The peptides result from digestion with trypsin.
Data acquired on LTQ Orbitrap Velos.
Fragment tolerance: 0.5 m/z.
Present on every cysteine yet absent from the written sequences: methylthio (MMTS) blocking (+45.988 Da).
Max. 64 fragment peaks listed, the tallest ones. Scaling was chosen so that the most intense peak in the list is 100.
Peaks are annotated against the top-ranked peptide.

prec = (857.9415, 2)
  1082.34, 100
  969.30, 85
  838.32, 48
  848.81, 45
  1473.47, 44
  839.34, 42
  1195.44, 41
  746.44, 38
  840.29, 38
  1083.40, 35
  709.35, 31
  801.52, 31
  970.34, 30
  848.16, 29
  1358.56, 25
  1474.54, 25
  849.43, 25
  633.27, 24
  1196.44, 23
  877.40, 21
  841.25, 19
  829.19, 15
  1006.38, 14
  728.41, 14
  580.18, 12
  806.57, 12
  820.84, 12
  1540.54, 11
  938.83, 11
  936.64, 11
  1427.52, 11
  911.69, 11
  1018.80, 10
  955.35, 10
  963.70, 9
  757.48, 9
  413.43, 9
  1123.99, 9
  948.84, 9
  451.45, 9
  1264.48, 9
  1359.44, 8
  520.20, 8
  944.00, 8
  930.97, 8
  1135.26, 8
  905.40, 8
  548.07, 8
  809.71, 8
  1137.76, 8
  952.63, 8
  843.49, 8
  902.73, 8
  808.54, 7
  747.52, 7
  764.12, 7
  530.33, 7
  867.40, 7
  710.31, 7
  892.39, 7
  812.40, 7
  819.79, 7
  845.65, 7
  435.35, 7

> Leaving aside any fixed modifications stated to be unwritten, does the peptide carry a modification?
The answer is no.

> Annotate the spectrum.
y4: 580.18
y5: 709.35
y6: 838.32
y7: 969.30
y8: 1082.34
y9: 1195.44
y10: 1358.56
y11: 1473.47
y12 2+: 801.52
b4: 520.20
b5: 633.27
b6: 746.44
b7: 877.40
b8: 1006.38
b10: 1264.48
b11: 1427.52
b12: 1540.54
b6-H2O or y11-H2O 2+: 728.41
prec-H2O 2+: 848.81
y5 iso1: 710.31
b6 iso1: 747.52
y7 iso1: 970.34
y8 iso1: 1083.40
y9 iso1: 1196.44
y10 iso1: 1359.44
y11 iso1: 1474.54

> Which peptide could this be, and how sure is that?
IKDYLLMEEEYIR (confidence 99%)

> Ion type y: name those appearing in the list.
y4, y5, y6, y7, y8, y9, y10, y11 and y12.

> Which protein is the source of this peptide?
AAA+ ATPase domain-containing protein (BEMITA_LOCUS12530, A0A9P0CHB9), residues 68 to 80.

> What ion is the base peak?
m/z 1082.34 = y8; the last 8 residues (LMEEEYIR), charge 1+.

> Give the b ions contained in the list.
b4, b5, b6, b7, b8, b10, b11 and b12.